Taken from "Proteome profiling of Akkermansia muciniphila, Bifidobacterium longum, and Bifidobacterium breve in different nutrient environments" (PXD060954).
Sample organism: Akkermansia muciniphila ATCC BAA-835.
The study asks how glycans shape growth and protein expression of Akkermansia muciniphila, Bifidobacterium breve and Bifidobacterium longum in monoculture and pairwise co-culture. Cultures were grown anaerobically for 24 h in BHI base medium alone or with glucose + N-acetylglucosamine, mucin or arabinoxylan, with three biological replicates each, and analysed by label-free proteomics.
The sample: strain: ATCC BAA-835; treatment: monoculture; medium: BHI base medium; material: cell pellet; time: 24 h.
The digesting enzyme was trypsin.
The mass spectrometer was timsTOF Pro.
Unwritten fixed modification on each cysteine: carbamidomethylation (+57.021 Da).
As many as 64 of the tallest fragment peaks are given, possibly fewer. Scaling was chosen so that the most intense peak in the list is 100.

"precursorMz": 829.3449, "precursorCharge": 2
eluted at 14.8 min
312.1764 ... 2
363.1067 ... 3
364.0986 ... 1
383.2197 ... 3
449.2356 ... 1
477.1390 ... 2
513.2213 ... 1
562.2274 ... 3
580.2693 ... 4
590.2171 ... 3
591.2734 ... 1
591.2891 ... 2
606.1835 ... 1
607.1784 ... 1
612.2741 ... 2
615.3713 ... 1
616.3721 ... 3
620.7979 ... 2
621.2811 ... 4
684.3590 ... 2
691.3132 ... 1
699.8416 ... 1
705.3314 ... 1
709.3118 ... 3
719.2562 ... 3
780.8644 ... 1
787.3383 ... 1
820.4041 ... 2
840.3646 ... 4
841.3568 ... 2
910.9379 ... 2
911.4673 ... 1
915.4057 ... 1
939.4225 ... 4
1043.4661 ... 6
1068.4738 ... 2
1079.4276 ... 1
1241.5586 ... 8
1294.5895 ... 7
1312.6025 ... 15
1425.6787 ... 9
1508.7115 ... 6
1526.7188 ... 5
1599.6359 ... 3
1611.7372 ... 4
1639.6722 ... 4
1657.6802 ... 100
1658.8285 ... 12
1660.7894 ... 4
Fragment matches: {"y2": 312.1764, "y3": 449.2356, "y4": 580.2693, "y5": 709.3118, "y6": 840.3646, "y7": 939.4225, "y8": 1068.4738, "y9^2": 591.2891, "b5": 477.1390, "b6": 590.2171, "b7": 719.2562, "y5-H2O": 691.3132, "a6": 562.2274, "parent": 1657.6802}
Sequences that fit:
- GGSCDIEVMEMHHR	fairly confident
Mods: only the fixed ones; Calculated monoisotopic mass: 1656.6807 Da; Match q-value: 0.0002; Measured neutral mass: 1656.675 Da; Order taken from the database: G1-D5, H13-R14